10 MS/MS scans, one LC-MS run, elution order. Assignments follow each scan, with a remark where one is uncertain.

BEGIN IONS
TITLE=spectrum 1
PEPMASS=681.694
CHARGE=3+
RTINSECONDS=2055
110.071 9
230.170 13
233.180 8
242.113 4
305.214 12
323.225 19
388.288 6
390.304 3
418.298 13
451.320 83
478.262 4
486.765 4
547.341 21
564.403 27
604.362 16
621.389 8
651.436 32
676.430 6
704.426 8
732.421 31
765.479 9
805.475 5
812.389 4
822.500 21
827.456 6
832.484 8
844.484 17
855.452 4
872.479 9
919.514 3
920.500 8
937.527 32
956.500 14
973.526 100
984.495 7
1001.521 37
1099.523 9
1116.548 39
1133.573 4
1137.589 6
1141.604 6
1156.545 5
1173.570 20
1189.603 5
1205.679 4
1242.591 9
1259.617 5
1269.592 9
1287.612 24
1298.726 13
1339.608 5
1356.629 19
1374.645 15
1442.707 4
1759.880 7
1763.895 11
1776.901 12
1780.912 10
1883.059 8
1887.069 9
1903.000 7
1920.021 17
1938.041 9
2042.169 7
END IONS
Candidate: [TMTpro]-LEGQM[Carbamidomethyl]GEDGNSIK[TMTpro]
Confidence: 0.60
Alternative assignments: [TMTpro]-LEGQMGE[Carbamidomethyl]DGNSIK[TMTpro] [0.15]; anything else [0.25]
The site of the modification is ambiguous.
Peaks accounted for (top candidate): y1 451.32; y2 564.40; y3 651.44; y4 765.48; y5 822.50; y6 937.53; b1 418.30; b2 547.34; b3 604.36; b4 732.42; y5-NH3 805.48; y6-H2O 919.51; a1 390.30; a4 704.43; intact tag 305.21

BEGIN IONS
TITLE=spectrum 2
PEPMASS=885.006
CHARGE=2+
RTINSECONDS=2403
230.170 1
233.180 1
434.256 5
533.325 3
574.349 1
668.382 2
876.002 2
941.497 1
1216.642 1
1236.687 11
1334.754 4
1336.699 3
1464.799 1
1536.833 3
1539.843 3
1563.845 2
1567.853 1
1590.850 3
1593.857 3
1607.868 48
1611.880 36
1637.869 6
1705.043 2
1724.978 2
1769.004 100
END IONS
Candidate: [TMTpro]-EVPVVHTETK[TMTpro], carrying a sodium ion in place of a proton (+21.982 Da) at an undetermined site
Confidence: 0.40
Alternative assignments: anything else [0.60]
Peaks accounted for: y5 941.50; y8 1236.69; y9++ 668.38; b1 434.26; b2 533.33; precursor-H2O++ 876.00; precursor 1769.00

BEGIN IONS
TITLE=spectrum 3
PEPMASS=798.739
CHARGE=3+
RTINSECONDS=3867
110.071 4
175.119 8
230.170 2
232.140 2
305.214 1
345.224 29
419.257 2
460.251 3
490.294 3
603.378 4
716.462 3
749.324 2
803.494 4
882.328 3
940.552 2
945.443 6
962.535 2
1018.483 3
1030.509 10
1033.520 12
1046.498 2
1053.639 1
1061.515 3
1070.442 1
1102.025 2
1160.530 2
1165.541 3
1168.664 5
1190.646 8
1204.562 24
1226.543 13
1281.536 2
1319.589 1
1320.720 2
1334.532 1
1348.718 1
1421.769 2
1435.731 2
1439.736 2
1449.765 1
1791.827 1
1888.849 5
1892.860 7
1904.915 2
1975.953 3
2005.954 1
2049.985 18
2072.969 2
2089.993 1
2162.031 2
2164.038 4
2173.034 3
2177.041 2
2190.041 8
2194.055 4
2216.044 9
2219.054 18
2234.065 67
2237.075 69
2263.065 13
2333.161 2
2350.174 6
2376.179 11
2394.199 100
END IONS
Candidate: [TMTpro]-NALISHLDGTTPVC[Carbamidomethyl]EDIGR and a sodium ion in place of a proton (+21.982 Da), position not fixed by the fragments
Confidence: 0.90
Alternative assignments: none in contention
Peaks accounted for: y1 175.12; y2 232.14; y3 345.22; y4 460.25; y6 749.32; y8 945.44; y9 1046.50; y11 1204.56; y16 1791.83; y17 1904.92; y18 1975.95; b1 419.26; b2 490.29; b3 603.38; b4 716.46; b5 803.49; b6 940.55; b7 1053.64; b8 1190.65; b10 1348.72; b11 1449.77; b16 2049.99; b18-NH3++ 1102.03; a10 1320.72; a11 1421.77; precursor 2394.20; H immonium 110.07; intact tag 305.21

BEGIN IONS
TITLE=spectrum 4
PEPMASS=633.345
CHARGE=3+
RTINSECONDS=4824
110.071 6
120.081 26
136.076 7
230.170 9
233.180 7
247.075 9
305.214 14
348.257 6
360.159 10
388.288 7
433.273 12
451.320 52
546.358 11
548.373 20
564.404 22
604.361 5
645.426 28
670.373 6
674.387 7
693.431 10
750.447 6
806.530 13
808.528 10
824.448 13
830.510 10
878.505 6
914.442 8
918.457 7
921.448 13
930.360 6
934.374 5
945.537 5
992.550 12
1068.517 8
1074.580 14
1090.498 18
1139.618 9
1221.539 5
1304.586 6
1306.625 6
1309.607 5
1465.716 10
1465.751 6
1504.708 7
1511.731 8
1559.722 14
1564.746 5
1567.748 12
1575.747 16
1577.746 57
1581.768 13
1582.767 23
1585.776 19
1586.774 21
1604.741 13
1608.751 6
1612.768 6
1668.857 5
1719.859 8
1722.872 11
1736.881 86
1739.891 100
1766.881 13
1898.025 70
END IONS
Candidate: [TMTpro]-QYLDEDMLLK[TMTpro], carrying a sodium ion in place of a proton (+21.982 Da) at an undetermined site
Confidence: 0.90
Alternative assignments: none in contention
Peaks accounted for: y1 451.32; y2 564.40; y4 808.53; y5 945.54; y6 1074.58; y9 1465.75; b1 433.27; b4 824.45; b6 1090.50; b7 1221.54; precursor 1898.03; Y immonium 136.08; intact tag 305.21

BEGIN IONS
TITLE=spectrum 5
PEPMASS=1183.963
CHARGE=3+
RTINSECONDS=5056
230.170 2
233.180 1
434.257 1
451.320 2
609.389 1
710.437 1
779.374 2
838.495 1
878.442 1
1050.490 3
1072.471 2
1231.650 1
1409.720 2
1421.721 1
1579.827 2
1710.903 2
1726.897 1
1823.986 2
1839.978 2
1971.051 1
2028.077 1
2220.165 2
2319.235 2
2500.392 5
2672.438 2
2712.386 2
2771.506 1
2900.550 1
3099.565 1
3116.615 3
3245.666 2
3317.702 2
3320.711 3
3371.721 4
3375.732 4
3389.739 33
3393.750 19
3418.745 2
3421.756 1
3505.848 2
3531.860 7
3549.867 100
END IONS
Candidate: no confident match

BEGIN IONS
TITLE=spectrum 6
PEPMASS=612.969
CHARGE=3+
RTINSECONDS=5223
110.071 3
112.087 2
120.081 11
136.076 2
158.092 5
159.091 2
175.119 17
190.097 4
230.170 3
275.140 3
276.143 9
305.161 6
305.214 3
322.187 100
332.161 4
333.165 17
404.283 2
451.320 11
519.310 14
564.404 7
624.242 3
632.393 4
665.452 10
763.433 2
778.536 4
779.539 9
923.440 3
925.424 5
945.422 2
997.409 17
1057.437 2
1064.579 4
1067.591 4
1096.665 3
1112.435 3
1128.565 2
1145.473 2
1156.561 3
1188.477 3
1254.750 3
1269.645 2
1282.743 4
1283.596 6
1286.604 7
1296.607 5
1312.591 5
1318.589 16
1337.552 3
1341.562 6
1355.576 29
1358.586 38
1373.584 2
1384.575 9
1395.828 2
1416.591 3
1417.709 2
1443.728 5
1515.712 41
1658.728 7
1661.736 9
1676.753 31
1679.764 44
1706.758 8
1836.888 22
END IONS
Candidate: [TMTpro]-VDIMENQIMDFR + a sodium ion in place of a proton (+21.982 Da) (site open)
Confidence: 0.90
Alternative assignments: none in contention
Peaks accounted for: y1 175.12; y2 322.19; y7 923.44; y10 1318.59; b1 404.28; b2 519.31; b3 632.39; b4 763.43; b7 1156.56; b8 1269.65; b10 1515.71; y1-NH3 158.09; y2-NH3 305.16; y8-NH3 1057.44; y9-NH3 1188.48; y11-NH3 1416.59; a7 1128.57; precursor 1836.89; R-NH3 immonium 112.09; F immonium 120.08; intact tag 305.21

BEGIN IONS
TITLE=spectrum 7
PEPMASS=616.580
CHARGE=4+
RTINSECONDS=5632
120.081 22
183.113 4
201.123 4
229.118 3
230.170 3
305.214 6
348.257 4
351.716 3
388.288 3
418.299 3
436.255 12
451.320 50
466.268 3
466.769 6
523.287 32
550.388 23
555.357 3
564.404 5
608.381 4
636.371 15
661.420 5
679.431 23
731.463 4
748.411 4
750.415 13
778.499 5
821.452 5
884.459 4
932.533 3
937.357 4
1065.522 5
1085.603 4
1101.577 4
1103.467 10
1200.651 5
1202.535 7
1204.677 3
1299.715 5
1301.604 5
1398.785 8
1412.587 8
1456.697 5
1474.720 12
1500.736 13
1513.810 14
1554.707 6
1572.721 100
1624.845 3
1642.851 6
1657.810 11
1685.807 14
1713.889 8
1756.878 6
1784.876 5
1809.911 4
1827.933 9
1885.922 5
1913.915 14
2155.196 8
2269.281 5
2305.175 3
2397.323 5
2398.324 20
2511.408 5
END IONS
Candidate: [TMTpro]-MSINAEDVVVGDLVEVK[TMTpro] with a calcium ion in place of two protons (+37.947 Da); the site is not settled
Confidence: 0.90
Alternative assignments: none in contention
Peaks accounted for: y1 451.32; y2 550.39; y3 679.43; y4 778.50; y7 1101.58; y8 1200.65; y9 1299.72; y10 1398.79; y11 1513.81; y12 1642.85; y13 1713.89; y14 1827.93; b1 436.26; b2 523.29; b3 636.37; b4 750.42; b5 821.45; b7 1065.52; b12 1572.72; b13 1685.81; b14 1784.88; b15 1913.92; y3-H2O 661.42; y11-H2O++ 748.41; y12-H2O 1624.85; y14-H2O 1809.91; b12-H2O 1554.71; a3 608.38; a13 1657.81; a14 1756.88; a15 1885.92; internal SI-H2O 183.11; internal SI 201.12; internal VE 229.12; intact tag 305.21

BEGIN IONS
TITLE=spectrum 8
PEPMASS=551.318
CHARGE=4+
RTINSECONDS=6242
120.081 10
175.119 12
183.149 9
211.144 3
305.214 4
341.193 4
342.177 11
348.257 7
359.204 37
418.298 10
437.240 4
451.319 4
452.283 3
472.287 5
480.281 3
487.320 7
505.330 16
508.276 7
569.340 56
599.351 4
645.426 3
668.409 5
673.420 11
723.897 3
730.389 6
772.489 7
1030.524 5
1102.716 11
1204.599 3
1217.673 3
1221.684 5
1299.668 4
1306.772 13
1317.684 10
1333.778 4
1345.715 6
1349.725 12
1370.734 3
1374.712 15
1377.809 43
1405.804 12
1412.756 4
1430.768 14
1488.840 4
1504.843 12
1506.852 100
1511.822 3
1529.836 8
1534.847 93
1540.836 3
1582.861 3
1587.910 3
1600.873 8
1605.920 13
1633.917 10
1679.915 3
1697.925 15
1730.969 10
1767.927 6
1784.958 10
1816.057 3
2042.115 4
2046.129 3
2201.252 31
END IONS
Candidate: no confident match

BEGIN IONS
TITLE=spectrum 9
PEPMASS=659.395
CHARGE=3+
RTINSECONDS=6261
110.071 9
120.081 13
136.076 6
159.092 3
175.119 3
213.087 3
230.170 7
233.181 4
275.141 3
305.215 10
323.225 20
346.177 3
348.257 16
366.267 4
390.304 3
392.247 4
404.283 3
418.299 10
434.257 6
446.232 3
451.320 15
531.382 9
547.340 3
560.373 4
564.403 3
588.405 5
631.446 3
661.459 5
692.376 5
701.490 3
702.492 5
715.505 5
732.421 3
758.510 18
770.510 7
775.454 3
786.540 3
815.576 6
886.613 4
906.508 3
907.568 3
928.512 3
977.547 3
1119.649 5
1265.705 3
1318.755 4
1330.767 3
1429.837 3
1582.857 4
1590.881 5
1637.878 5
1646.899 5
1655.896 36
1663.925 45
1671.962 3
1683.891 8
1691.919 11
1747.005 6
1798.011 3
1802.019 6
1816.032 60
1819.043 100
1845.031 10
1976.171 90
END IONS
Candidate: [TMTpro]-LLGLGSASGSAGRVALSR
Confidence: 0.20
Alternative assignments: [TMTpro]-EIVEQVIQLFK[TMTpro] + a sodium ion in place of a proton (+21.982 Da) (site open) [0.15]; anything else [0.65]
More than one sequence is compatible with the scan.
Peaks accounted for (top candidate): y1 175.12; b1 418.30; b2 531.38; b3 588.41; b4 701.49; b5 758.51; a1 390.30; intact tag 305.22

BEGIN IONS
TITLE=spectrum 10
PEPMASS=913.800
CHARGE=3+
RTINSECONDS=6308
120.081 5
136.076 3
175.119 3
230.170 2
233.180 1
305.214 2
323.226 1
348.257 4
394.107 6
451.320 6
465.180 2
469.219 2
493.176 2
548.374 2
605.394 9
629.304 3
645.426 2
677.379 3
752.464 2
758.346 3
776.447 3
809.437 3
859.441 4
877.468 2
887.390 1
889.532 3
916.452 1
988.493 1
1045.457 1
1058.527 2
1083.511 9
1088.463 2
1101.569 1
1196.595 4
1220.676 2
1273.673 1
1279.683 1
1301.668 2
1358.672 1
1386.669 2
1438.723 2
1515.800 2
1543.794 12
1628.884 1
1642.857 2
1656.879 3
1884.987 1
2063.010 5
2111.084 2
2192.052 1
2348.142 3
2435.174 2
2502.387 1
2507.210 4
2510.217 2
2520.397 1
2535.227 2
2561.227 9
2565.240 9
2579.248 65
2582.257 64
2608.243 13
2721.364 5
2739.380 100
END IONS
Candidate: [TMTpro]-SGVEVLFNELEIPVEEYSFGR, carrying a sodium ion in place of a proton (+21.982 Da) at an undetermined site
Confidence: 0.90
Alternative assignments: none in contention
Peaks accounted for: y1 175.12; y5 629.30; y6 758.35; y7 887.39; y9 1083.51; y10 1196.60; y12 1438.72; y17 2063.01; y18 2192.05; y20 2348.14; b4 677.38; b5 776.45; b6 889.53; b9 1301.67; b11 1543.79; b12 1656.88; b16 2111.08; a9 1273.67; a11 1515.80; a12 1628.88; precursor 2739.38; F immonium 120.08; Y immonium 136.08; intact tag 305.21

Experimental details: Biological source: Rattus norvegicus. The sample: material: hippocampus; time: aged (70 weeks old at start); tmt mix: ethanol gavage and water gavage rats; fraction: 22. Protein digestion was performed with trypsin. The peptides were measured on Q Exactive HF.